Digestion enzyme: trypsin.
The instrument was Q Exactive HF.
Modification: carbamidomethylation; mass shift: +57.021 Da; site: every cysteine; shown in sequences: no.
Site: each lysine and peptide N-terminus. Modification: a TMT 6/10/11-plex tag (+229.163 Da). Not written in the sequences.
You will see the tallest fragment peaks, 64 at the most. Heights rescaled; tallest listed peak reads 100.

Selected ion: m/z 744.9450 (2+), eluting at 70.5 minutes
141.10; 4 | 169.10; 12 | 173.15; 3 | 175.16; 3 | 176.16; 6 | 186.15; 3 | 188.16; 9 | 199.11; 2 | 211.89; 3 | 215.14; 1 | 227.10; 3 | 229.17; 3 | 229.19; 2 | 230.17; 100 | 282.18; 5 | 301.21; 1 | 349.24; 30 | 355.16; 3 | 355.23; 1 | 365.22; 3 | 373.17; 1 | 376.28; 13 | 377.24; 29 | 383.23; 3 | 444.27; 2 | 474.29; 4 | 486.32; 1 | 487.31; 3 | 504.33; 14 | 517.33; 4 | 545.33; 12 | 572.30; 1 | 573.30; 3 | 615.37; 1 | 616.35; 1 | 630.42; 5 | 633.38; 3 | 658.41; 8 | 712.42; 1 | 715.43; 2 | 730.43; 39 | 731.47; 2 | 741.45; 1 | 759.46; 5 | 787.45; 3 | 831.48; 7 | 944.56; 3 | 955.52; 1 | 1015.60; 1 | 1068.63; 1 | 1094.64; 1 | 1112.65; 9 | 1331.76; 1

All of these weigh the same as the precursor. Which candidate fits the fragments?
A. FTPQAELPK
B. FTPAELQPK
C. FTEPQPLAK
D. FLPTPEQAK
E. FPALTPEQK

Best fit: E

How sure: confident, 99%
Fragment matches: PA-28 internal = 141.10 | PA internal = 169.10 | TP internal = 199.11 | LT internal = 215.14 | PE internal = 227.10 | cleaved tag = 230.17 | PAL internal = 282.18 | a_1 = 349.24 | PEQ internal = 355.16 | y_1 = 376.28 | b_1 = 377.24 | PALT internal = 383.23 | b_2 = 474.29 | y_2-18 = 486.32 | y_2-17 = 487.31 | y_2 = 504.33 | a_3 = 517.33 | b_3 = 545.33 | y_3-18 = 615.37 | y_3-17 = 616.35 | a_4 = 630.42 | y_3 = 633.38 | b_4 = 658.41 | y_4-18 = 712.42 | y_4 = 730.43 | a_5 = 731.47 | b_5-18 = 741.45 | b_5 = 759.46 | y_5 = 831.48 | y_6 = 944.56 | y_7 = 1015.60 | y_8-18 = 1094.64 | y_8 = 1112.65